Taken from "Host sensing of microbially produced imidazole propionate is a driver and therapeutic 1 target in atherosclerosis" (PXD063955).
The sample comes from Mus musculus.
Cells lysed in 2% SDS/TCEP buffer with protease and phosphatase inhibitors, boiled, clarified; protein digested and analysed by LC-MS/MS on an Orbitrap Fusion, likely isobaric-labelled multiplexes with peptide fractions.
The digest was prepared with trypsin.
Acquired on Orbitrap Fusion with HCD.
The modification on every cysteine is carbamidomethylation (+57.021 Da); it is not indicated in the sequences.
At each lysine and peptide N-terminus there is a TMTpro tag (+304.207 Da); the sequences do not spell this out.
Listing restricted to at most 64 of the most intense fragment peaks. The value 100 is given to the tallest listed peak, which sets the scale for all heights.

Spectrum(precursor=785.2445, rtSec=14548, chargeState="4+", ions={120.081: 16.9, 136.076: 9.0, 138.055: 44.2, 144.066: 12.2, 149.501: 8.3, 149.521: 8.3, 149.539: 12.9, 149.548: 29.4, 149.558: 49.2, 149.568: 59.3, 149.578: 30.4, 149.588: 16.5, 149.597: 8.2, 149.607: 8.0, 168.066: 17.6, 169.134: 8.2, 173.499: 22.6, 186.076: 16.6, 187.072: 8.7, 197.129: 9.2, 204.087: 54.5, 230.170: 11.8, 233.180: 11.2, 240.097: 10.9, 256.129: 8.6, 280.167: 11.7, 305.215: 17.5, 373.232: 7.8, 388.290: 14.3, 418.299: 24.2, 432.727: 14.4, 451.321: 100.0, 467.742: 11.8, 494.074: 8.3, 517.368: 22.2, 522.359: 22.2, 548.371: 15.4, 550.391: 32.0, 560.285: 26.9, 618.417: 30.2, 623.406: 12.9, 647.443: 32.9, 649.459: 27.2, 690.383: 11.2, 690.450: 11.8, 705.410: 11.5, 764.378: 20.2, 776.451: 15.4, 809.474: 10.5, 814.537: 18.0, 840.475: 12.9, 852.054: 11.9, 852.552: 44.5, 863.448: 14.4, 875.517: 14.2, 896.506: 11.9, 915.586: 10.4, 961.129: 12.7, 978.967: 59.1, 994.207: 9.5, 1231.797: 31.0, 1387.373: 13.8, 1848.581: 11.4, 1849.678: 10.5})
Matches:
1. LVTPVTVSAVKPAVTTLVVK, carrying O-linked sugar of composition HexNAc1 (+203.079 Da) at an undetermined site (prob. 90%)
Peak labels:
138.055  oxonium HexNAc fragment
144.066  oxonium HexNAc fragment
168.066  oxonium HexNAc-2H2O
169.134  internal-PV-CO
186.076  oxonium HexNAc-H2O
197.129  internal-PV
204.087  oxonium HexNAc
305.215  intact tag
418.299  b1
451.321  y1
517.368  b2
550.391  y2
618.417  b3
649.459  y3
690.450  internal-SAVK
814.537  b5
852.552  b11++
915.586  b6
961.129  y13++
978.967  Y0+++
1231.797  y9